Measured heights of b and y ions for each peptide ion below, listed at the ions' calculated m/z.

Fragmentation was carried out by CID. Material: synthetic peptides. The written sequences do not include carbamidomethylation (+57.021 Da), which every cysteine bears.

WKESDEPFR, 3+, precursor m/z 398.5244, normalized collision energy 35
158.094,5% <b2(2+)>
175.119,7% <y1>
210.124,52% <y3(2+)>
274.645,1% <y4(2+)>
315.182,15% <b2>
322.187,14% <y2>
323.645,12% <b5(2+)>
332.158,2% <y5(2+)>
375.674,3% <y6(2+)>
388.167,63% <b6(2+)>
419.240,100% <y3>
436.693,3% <b7(2+)>
440.196,1% <y7(2+)>
444.224,1% <b3>
504.243,22% <y8(2+)>
510.227,9% <b8(2+)>
531.256,5% <b4>
548.283,11% <y4>
646.283,4% <b5>
775.326,10% <b6>

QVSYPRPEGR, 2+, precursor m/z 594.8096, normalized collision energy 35
175.119,8% <y1>
228.134,6% <b2>
232.140,66% <y2>
315.166,4% <b3>
356.198,9% <y6(2+)>
366.195,1% <b6(2+)>
414.722,3% <b7(2+)>
437.730,13% <y7(2+)>
458.236,34% <y4>
478.230,5% <b4>
479.243,5% <b8(2+)>
481.246,16% <y8(2+)>
507.754,6% <b9(2+)>
530.780,14% <y9(2+)>
575.282,6% <b5>
614.337,3% <y5>
711.390,12% <y6>
731.383,16% <b6>
828.436,3% <b7>
874.453,4% <y7>
957.479,100% <b8>
961.485,8% <y8>
1014.500,16% <b9>

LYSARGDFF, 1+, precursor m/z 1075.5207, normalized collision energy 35
435.224,1% <b4>
591.325,12% <b5>
648.346,3% <b6>
712.341,2% <y6>
763.373,100% <b7>
799.373,4% <y7>
910.442,23% <b8>

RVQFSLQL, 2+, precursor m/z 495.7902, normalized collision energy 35
256.177,2% <b2>
260.160,15% <y2>
309.672,2% <b5(2+)>
366.214,27% <b6(2+)>
373.245,6% <y3>
384.235,16% <b3>
430.243,100% <b7(2+)>
460.277,6% <y4>
531.304,14% <b4>
607.345,7% <y5>
618.336,23% <b5>
731.420,43% <b6>
735.404,1% <y6>
859.478,31% <b7>

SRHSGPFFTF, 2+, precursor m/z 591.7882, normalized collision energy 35
244.140,5% <b2>
267.134,15% <y2>
311.656,2% <b6(2+)>
381.199,8% <b3>
385.191,11% <b7(2+)>
414.202,4% <y3>
458.725,47% <b8(2+)>
468.231,8% <b4>
470.222,2% <y8(2+)>
509.249,100% <b9(2+)>
525.253,15% <b5>
548.272,4% <y9(2+)>
561.271,5% <y4>
622.306,2% <b6>
658.324,5% <y5>
715.345,7% <y6>
769.374,20% <b7>
802.377,4% <y7>
916.442,29% <b8>
939.436,5% <y8>
1017.490,7% <b9>

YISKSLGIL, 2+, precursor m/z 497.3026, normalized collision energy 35
277.155,24% <b2>
302.207,1% <y3>
364.187,2% <b3>
431.755,11% <b8(2+)>
630.419,3% <y6>
692.398,4% <b6>
717.451,100% <y7>
749.419,4% <b7>
830.535,1% <y8>
862.503,20% <b8>

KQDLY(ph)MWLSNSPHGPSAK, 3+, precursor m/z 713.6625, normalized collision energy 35
218.150,2% <y2>
257.161,4% <b2>
298.661,13% <y6(2+)>
305.182,3% <y3>
347.188,13% <y7(2+)>
372.188,8% <b3>
390.704,7% <y8(2+)>
402.235,15% <y4>
430.175,2% <b6(2+)>
447.725,7% <y9(2+)>
459.256,49% <y5>
485.272,7% <b4>
491.241,42% <y10(2+)>
523.214,28% <b7(2+)>
547.783,33% <y11(2+)>
579.756,16% <b8(2+)>
596.315,24% <y6>
623.272,15% <b9(2+)>
640.823,17% <y12(2+)>
680.294,16% <b10(2+)>
693.368,100% <y7>
706.343,9% <y13(2+)>
723.810,4% <b11(2+)>
728.302,11% <b5>
772.336,5% <b12(2+)>
780.400,31% <y8>
827.858,17% <y14(2+)>
840.866,59% <b13(2+)>
859.342,60% <b6>
869.376,23% <b14(2+)>
884.400,19% <y15(2+)>
894.443,38% <y9>
941.913,87% <y16(2+)>
961.419,6% <b16(2+)>
981.475,95% <y10>
996.937,22% <b17(2+)>
1005.943,42% <y17(2+)>
1045.421,71% <b7>
1094.559,20% <y11>
1158.505,41% <b8>
1245.537,9% <b9>
1280.638,4% <y12>
1359.580,4% <b10>
1411.679,3% <y13>
1446.612,6% <b11>

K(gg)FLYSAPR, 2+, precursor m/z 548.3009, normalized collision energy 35
175.119,3% <y1>
272.172,18% <y2>
333.684,2% <b4(2+)>
343.209,15% <y3>
390.214,35% <b2>
430.241,42% <y4>
461.245,1% <b7(2+)>
503.298,58% <b3>
593.304,79% <y5>
666.361,25% <b4>
706.388,100% <y6>
753.393,9% <b5>
824.430,15% <b6>
853.457,11% <y7>
921.483,1% <b7>

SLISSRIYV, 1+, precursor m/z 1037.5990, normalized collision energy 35
314.207,18% <b3>
401.239,3% <b4>
550.335,7% <y4>
637.367,11% <y5>
644.373,100% <b6>
724.399,12% <y6>
757.457,21% <b7>
837.483,3% <y7>
920.520,56% <b8>
950.567,3% <y8>

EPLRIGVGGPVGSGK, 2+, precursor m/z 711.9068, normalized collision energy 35
291.166,3% <y3>
348.188,12% <y4>
496.288,3% <b4>
542.317,5% <y12(2+)>
544.309,5% <y6>
598.859,6% <y13(2+)>
601.330,5% <y7>
609.372,2% <b5>
638.854,3% <b14(2+)>
647.385,100% <y14(2+)>
658.352,15% <y8>
666.393,2% <b6>
757.420,3% <y9>
765.462,8% <b7>
814.442,9% <y10>
822.483,4% <b8>
879.505,6% <b9>
927.526,8% <y11>
1075.626,13% <b11>
1083.627,3% <y12>
1132.647,4% <b12>
1219.679,4% <b13>
1276.701,6% <b14>